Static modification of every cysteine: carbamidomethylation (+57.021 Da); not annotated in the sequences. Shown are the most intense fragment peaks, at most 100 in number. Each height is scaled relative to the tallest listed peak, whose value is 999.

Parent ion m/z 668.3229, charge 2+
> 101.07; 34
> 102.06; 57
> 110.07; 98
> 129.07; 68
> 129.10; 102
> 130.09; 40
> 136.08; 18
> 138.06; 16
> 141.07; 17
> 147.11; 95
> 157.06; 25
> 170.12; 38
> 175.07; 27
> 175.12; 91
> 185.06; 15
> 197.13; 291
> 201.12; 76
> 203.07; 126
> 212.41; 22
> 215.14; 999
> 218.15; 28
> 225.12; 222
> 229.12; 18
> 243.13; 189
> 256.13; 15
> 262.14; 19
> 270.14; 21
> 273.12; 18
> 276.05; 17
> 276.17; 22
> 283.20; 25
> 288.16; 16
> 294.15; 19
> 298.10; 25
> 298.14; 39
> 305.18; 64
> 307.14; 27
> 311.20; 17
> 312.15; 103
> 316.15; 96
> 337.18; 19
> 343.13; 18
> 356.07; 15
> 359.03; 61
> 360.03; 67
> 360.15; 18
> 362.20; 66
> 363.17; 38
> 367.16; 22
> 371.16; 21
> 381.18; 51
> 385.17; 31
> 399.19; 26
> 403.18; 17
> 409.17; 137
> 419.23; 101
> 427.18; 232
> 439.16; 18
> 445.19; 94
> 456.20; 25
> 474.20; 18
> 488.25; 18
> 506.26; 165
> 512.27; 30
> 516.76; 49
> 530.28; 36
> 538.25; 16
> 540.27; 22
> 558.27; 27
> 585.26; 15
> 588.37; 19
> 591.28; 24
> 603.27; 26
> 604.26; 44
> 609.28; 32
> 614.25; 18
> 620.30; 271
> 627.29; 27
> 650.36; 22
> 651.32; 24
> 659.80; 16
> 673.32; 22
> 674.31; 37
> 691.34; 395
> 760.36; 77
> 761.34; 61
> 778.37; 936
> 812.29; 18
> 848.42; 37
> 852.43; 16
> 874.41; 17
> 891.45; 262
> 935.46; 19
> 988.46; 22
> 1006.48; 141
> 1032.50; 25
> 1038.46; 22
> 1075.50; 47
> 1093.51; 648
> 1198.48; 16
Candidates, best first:
1) EISDLSANSGGSAK, 99%
Calculated mass: 1334.6314 Da | Precursor error: -0.1 ppm | Protein match: Sodium/potassium-transporting ATPase subunit gamma (Fxyd2, Q04646) | Residues: 4-17 | Taxon: Mus musculus | Precursor neutral mass: 1334.631 Da
Explained peaks: 147.11 (y(1)), 218.15 (y(2)), 305.18 (y(3)), 362.20 (y(4)), 419.23 (y(5)), 506.26 (y(6)), 620.30 (y(7)), 691.34 (y(8)), 778.37 (y(9)), 891.45 (y(10)), 1006.48 (y(11)), 1093.51 (y(12)), 243.13 (b(2)), 445.19 (b(4)), 129.10 (y(1)-H2O), 130.09 (y(1)-NH3), 201.12 (y(2)-NH3), 288.16 (y(3)-NH3), 488.25 (y(6)-H2O), 603.27 (y(7)-NH3), 673.32 (y(8)-H2O), 674.31 (y(8)-NH3), 760.36 (y(9)-H2O), 761.34 (y(9)-NH3), 381.18 (y(9)-NH3 2+), 1075.50 (y(12)-H2O), 538.25 (y(12)-H2O 2+), 225.12 (b(2)-H2O), 312.15 (b(3)-H2O), 427.18 (b(4)-H2O), 627.29 (b(6)-H2O), 102.06 (a(1)), 215.14 (a(2)), 175.07 (internal SD-CO), 185.06 (internal SD-H2O), 203.07 (internal SD), 229.12 (internal DL), 273.12 (internal SAN), 298.14 (internal ISD-H2O), 316.15 (internal ISD), 360.15 (internal SANS), 403.18 (internal SDLS)

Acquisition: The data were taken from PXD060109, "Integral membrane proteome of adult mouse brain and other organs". Sample source (organism): Mus musculus. Sample conditions: genotype: wild type; material: kidney; extract: integral membrane fraction (carbonate-extracted); time: adult. The peptides come from proteins digested with trypsin.